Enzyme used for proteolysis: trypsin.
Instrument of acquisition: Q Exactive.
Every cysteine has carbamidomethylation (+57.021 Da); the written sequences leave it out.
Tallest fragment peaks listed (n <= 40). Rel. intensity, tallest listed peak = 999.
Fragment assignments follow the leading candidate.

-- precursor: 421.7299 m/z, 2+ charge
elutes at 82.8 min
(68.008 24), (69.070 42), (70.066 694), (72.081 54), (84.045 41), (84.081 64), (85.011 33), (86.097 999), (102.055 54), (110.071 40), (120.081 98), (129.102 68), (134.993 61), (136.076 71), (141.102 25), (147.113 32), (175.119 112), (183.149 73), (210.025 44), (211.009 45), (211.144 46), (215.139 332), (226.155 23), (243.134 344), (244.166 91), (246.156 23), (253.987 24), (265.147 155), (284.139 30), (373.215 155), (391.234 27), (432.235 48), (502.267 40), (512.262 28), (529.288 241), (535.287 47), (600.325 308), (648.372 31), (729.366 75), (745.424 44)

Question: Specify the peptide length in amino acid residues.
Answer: 7 amino acid residues.

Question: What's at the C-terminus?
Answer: R, arginine.

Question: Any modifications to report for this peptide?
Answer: The answer is no.

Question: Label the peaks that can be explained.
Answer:
m/z 175.12: y1 +R
m/z 246.16: y2 +A
m/z 432.24: y3 +W
m/z 529.29: y4 +P
m/z 265.15: y4++
m/z 600.33: y5 +A
m/z 729.37: y6 +E
m/z 243.13: b2 +IE
m/z 512.26: y4-NH3
m/z 215.14: a2
m/z 284.14: int. PW
m/z 70.07: immonium P
m/z 84.05: immonium E-H2O
m/z 86.10: immonium L/I
m/z 102.06: immonium E

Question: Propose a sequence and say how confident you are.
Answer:
#1 IEAPWAR, 99%

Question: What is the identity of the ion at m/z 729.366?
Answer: What appears at m/z 729.366 is y6, namely the last 6 residues (EAPWAR), charge 1+.